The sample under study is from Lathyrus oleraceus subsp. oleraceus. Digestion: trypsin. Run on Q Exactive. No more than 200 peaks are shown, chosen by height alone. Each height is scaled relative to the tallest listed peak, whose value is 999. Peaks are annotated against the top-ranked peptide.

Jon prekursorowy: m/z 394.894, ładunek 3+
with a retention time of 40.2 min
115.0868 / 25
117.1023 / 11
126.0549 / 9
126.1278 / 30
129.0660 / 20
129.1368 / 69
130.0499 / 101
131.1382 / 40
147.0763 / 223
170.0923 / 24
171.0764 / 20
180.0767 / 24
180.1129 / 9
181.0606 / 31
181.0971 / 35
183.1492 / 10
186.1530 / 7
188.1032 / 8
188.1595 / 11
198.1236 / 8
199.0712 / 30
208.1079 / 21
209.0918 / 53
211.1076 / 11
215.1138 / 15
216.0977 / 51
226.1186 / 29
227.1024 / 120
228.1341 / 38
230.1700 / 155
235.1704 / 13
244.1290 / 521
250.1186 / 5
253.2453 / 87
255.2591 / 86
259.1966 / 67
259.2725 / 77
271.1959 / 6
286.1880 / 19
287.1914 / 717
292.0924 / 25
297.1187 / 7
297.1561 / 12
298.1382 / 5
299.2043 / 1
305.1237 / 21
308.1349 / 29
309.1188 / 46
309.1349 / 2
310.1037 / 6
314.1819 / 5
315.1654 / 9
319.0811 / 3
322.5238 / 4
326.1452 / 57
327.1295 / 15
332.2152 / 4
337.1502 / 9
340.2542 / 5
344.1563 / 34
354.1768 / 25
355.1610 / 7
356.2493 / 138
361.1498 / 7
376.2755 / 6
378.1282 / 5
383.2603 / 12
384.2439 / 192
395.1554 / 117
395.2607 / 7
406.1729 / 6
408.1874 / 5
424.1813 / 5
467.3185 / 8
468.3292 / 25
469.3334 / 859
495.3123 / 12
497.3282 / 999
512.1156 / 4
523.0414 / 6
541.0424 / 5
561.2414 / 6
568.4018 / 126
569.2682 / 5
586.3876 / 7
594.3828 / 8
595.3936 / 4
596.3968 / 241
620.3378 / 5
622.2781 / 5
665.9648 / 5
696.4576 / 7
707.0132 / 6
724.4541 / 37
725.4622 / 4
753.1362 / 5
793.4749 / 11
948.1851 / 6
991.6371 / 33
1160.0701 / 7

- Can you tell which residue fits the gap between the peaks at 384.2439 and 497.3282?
  Here the gap is 113.0843, a match for leucine or isoleucine (L/I) with its residue mass of 113.0841.

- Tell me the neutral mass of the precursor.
  1181.660 Da, the result of (m/z minus 1.00728) times 3.

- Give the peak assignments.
  y1 +Q at 147.0763, y2 +P at 244.1290, b1 +(tmt)-G at 287.1914, b2 +P at 384.2439, b3 +L at 497.3282, b4 +V at 596.3968, b5 +Q at 724.4541, y1-H2O at 129.0660, y2-H2O at 226.1186, y2-NH3 at 227.1024, y3-H2O at 354.1768, y3-NH3 at 355.1610, y5-H2O at 569.2682, b6-H2O at 793.4749, a1 at 259.1966, a2 at 356.2493, a3 at 469.3334, a4 at 568.4018, a5 at 696.4576, QS-CO internal at 188.1032, QS internal at 216.0977, VQ internal at 228.1341, VQS-H2O internal at 297.1561, VQS internal at 315.1654, QSQ-H2O internal at 326.1452, QSQ internal at 344.1563, tag ion at 230.1700, tag reporter at 126.1278, tag reporter at 129.1368, tag reporter at 131.1382, b5 isotope at 725.4622

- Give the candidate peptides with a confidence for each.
  (tmt)-GPLVQSQPQ (confidence 99%)

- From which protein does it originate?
  Cupin type-1 domain-containing protein (KIW84_061704, A0A9D4W4Y0, Pisum sativum), residues 564 to 572.

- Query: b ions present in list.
  b1, b2, b3, b4 and b5.

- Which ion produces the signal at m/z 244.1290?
  m/z: 244.1290 | Ion: y2 | Description: the last 2 residues (PQ), charge 1+

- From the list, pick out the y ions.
  y1 and y2.